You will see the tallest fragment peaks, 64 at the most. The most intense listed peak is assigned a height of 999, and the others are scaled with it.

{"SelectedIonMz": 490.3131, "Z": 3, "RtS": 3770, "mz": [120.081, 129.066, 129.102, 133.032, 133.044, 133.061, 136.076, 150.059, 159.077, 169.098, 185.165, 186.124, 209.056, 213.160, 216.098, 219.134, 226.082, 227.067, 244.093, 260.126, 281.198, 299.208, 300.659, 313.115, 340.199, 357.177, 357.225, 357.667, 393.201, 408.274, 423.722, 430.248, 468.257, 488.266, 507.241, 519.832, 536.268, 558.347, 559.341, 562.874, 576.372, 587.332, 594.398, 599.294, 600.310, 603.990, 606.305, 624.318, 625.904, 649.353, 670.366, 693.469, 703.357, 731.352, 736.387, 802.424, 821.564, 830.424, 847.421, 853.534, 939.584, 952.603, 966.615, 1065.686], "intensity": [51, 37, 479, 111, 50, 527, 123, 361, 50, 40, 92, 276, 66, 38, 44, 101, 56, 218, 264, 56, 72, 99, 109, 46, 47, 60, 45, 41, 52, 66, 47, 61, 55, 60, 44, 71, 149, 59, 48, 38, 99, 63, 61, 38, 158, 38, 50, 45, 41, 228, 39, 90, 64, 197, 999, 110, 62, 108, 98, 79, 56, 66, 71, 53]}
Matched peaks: y2 = 219.134, b2 = 186.124, b3 = 299.208, b4 = 430.248, b5 = 558.347, b9 = 939.584, b10++ = 519.832, b11++ = 576.372, b12++ = 625.904, b2-NH3 = 169.098, b3-H2O = 281.198
Peptide call: GKIMKPGKVVLVLS [probable, 90%]
Chemical formula: C68H125N17O16S
Precursor mass error: -2.5 ppm
Explained intensity: 13%
Cleavages seen: 8 of 13
From protein: 60S ribosomal protein L27 (LOC113502118, A0A7E5WF28)
Protein's organism: Trichoplusia ni
Order taken from the database: G1-K2, P6-V9, L13-S14

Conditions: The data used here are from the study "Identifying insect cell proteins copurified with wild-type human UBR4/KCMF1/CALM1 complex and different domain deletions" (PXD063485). Sample from Trichoplusia ni. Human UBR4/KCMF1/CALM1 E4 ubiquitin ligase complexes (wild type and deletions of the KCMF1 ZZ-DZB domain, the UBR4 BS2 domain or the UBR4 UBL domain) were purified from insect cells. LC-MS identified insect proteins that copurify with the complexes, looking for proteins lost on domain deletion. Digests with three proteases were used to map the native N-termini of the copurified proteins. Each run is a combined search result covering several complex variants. Experimental condition: strain: High Five cells; material: purified recombinant human UBR4/KCMF1/CALM1 complex with copurified insect proteins; extract: HisTrap affinity and size-exclusion purification. Peptides were generated by digestion with Asp-N. The mass spectrometer used was Orbitrap Exploris 480, with HCD as the fragmentation method.